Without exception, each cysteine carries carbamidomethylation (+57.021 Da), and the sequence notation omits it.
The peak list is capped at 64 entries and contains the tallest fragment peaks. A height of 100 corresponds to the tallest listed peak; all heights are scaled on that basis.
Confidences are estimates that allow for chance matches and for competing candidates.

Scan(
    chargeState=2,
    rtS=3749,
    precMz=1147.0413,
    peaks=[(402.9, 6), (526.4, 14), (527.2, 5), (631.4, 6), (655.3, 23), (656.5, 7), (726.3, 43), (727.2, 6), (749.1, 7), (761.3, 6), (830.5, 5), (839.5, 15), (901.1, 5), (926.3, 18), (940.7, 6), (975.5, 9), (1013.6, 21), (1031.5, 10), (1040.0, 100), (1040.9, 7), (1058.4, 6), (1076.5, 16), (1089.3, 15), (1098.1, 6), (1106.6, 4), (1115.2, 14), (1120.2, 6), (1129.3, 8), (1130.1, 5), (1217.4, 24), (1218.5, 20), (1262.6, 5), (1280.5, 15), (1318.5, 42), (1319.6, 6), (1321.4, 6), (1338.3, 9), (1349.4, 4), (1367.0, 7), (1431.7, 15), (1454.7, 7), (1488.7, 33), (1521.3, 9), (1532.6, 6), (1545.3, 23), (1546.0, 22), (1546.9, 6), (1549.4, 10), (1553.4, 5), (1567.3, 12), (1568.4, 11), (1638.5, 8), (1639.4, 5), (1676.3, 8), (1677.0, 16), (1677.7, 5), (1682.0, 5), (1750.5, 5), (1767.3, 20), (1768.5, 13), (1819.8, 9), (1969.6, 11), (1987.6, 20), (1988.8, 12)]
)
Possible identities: {"DVPYAAMGGLTGFSSLAEGYMR": "99%"}
Modifications: none
Error: +5.5 ppm
Matched intensity: 57%
Bonds covered: 12 of 21
From protein: Protein FAM221A (Fam221a, Q8C790)
Position in protein: 185-206
Organism: Mus musculus
Neutral mass: 2292.068 Da
Order not fixed by the main ion series: D1-V2, P3-A6, M7-G8, G12-F13, G19-R22
Marked peaks:
1040.0 y20++
726.3 y6
1318.5 y12
1488.7 y14
1217.4 y11
655.3 y5
1013.6 y9
1218.5 y11 isotope
926.3 y8
1076.5 b11
1677.0 y16
1431.7 y13
1280.5 b13
839.5 y7
526.4 y4
975.5 b10
1638.5 b17
1454.7 b15
727.2 y6 isotope
1319.6 y12 isotope
1058.4 b11-H2O
1262.6 b13-H2O
901.1 y18-H2O++
1639.4 b17 isotope

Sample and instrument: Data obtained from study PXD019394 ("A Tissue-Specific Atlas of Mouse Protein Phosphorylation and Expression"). The sample comes from Mus musculus. Experimental condition: run type: fraction series; material: testis; extract: phosphopeptides, SCX-IMAC enrichment; fraction: 5. Proteolysis was carried out with trypsin. MS2 spectra: CID, acquired on LTQ Orbitrap. Fragment m/z values are accurate only to about 0.5.